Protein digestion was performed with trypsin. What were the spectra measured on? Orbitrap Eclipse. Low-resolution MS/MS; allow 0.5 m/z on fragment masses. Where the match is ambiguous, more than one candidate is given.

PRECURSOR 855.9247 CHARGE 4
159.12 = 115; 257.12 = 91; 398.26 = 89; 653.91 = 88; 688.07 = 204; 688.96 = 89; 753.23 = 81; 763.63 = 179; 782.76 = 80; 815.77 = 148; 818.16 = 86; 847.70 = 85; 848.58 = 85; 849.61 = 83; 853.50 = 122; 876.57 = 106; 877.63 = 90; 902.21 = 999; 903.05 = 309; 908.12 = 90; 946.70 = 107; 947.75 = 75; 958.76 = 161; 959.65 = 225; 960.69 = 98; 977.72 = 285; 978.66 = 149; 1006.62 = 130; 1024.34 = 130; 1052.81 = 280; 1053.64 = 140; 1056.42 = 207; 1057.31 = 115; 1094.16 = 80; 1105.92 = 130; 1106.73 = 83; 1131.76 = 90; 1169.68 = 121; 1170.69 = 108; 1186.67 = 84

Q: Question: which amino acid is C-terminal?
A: Arginine, R.

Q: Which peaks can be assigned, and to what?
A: 1006.62 y(9), 1169.68 y(10) +Y, 653.91 y(11)++ +H, 818.16 y(14)++ +EAQ, 853.50 y(15)++ +A, 902.21 y(16)++ +P, 1024.34 y(18)++ +ML, 1052.81 y(19)++ +G, 782.76 y(21)+++ +GW, 815.77 y(22)+++ +P, 763.63 b(8), 876.57 b(9) +I, 977.72 b(10) +T, 1131.76 b(12) +PG, 688.07 b(14)++ +WG, 959.65 b(10)-H2O, 848.58 y(7) or a(9), 958.76 y(17)++ or b(19)++, 159.12 Imm-W, 960.69 b(10)-H2O iso1, 978.66 b(10) iso1, 1170.69 y(10) iso1

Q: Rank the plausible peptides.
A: {"GVVALAHDITPGWGMLPAEAQHYSATTSQQQR": "99%"}